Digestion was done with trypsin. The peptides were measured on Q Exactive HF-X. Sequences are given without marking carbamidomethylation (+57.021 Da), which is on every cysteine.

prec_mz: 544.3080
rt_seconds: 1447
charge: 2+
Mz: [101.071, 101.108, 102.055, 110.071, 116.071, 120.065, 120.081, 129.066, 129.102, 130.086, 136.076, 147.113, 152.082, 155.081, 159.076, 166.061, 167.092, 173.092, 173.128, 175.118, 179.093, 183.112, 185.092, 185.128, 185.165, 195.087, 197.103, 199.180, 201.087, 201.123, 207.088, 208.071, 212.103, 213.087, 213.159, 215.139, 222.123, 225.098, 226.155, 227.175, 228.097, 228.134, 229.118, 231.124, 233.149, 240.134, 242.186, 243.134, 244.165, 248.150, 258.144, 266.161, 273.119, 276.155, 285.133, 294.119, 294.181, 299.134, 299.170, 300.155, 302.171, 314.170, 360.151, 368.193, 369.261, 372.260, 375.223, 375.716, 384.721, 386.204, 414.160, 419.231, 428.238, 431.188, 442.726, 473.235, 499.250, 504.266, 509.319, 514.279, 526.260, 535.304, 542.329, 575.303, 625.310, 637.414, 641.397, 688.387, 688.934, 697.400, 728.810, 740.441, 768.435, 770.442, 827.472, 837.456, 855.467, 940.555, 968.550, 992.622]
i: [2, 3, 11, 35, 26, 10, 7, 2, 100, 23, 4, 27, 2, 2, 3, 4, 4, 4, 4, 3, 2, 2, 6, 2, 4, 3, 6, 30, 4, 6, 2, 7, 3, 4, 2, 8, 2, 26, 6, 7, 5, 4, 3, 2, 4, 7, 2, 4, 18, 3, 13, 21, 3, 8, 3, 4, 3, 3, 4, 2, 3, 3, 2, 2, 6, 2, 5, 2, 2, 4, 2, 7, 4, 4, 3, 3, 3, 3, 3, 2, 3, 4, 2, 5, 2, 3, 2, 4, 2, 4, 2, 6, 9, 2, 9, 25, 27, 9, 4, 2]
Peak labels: 120.065 (y1) | 233.149 (y2) | 213.159 (b2) | 369.261 (b3) | 697.400 (b7) | 768.435 (b8) | 384.721 (b8++) | 855.467 (b9) | 428.238 (b9++) | 968.550 (b10) | 102.055 (y1-H2O) | 215.139 (y2-H2O) | 302.171 (y3-H2O) | 375.716 (b8-H2O++) | 837.456 (b9-H2O) | 419.231 (b9-H2O++) | 185.165 (a2) | 740.441 (a8) | 827.472 (a9) | 940.555 (a10) | 535.304 (precursor-H2O++)
Peptide matches: {"VLRPGSSASLT": "99%"}
Intensity explained: 22%
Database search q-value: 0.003
Order not shown by the fragments: V1-L2, P4-S7